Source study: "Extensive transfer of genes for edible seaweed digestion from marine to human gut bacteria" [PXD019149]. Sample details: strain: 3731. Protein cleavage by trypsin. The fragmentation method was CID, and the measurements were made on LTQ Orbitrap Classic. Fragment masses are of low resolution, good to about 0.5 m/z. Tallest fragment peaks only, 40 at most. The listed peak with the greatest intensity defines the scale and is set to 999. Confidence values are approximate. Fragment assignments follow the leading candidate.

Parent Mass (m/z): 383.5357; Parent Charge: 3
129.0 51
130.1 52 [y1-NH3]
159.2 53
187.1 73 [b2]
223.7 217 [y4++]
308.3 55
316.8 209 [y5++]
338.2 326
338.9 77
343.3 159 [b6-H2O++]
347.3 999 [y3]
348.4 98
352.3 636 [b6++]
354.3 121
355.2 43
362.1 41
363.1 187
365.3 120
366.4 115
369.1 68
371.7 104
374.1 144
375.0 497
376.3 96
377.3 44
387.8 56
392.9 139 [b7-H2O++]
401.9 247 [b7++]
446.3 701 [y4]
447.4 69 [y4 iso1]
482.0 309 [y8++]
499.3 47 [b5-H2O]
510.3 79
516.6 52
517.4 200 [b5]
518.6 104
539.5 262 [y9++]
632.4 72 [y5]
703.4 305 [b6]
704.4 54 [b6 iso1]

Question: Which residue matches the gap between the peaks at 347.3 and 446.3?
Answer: Gap 99.0: valine (V), residue mass 99.1.

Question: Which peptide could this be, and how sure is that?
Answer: ADKTTWVAEK
Confidence: near certain, 99%

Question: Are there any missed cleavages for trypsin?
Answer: The count is 1, after K3.

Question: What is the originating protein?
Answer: Flavodoxin (GAN75_19860, A0A7J5JNK8), residues 12 to 21; it is shared, with other genes numbering 5.

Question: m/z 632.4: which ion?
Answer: m/z: 632.4 | Ion: y5 | Description: the last 5 residues (WVAEK), charge 1+